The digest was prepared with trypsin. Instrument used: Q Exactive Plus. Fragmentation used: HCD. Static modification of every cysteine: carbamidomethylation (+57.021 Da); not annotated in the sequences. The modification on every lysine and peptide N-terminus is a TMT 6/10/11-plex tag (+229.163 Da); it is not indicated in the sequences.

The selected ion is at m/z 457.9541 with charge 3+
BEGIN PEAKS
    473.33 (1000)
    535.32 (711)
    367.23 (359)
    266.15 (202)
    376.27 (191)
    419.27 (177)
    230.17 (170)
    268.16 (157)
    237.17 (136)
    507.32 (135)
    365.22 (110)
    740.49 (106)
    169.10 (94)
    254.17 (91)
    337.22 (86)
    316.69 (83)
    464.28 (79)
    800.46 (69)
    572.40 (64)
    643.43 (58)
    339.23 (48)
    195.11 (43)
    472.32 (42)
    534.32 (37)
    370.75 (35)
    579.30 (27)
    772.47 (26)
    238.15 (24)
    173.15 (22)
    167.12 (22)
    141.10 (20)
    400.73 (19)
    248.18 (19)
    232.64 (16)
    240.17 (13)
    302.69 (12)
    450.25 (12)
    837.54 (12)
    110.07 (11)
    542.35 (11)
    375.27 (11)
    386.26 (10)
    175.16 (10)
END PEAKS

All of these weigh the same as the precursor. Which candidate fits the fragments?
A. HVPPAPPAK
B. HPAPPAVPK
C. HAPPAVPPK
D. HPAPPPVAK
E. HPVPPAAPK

B, HPAPPAVPK. Matched b and y ions by option: 2 for A, 18 for B, 11 for C, 13 for D and 6 for E.

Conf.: high
Peaks accounted for:
ion	m/z
Imm-H	110.07
internal PA-CO	141.10
internal PP-CO	167.12
internal PA	169.10
internal PP	195.11
whole tag	230.17
b2++	232.64
y2++	237.17
internal PAP	266.15
b3++	268.16
b4++	316.69
a1+	339.23
b5++	365.22
b1+	367.23
y5++	370.75
y1+	376.27
b6++	400.73
y6++	419.27
b2+	464.28
y2+	473.33
a3+	507.32
b3+	535.32
y3+	572.40
y4+	643.43
y5+	740.49
a6+	772.47
b6+	800.46
y6+	837.54